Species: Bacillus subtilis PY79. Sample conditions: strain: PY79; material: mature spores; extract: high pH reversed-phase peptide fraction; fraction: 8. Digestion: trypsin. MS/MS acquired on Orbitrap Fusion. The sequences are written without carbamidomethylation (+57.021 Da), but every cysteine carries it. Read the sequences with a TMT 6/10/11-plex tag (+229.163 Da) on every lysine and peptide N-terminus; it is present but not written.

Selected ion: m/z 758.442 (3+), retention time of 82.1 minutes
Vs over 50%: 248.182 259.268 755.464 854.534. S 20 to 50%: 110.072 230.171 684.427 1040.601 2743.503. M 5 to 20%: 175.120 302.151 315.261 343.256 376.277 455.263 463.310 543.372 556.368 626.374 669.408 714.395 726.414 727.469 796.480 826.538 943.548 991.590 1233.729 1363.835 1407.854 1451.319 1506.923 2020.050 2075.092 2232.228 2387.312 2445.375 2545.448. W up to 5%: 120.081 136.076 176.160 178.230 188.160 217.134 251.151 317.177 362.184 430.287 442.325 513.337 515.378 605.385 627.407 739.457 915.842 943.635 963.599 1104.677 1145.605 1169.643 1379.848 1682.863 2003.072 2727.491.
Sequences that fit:
* LVNAGAVHLEPFGIYSK 0.99
Formula: C101[13C]8H171N23[15N]2O27
Share of listed intensity explained: 49%
Bond coverage: 16 of 16
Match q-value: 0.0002
Stretches of unproven order: none
Ion assignments:
110.072	immonium H
120.081	immonium F
136.076	immonium Y
230.171	tag ion
251.151	internal HL
302.151	internal PFG
315.261	a(1)
343.256	b(1)
376.277	y(1)
442.325	b(2)
463.310	y(2)
556.368	b(3)
626.374	y(3)
627.407	b(4)
684.427	b(5)
727.469	a(6)
739.457	y(4)
755.464	b(6)
796.480	y(5)
826.538	a(7)
854.534	b(7)
943.548	y(6)
963.599	a(8)
991.590	b(8)
1040.601	y(7)
1104.677	b(9)
1169.643	y(8)
1233.729	b(10)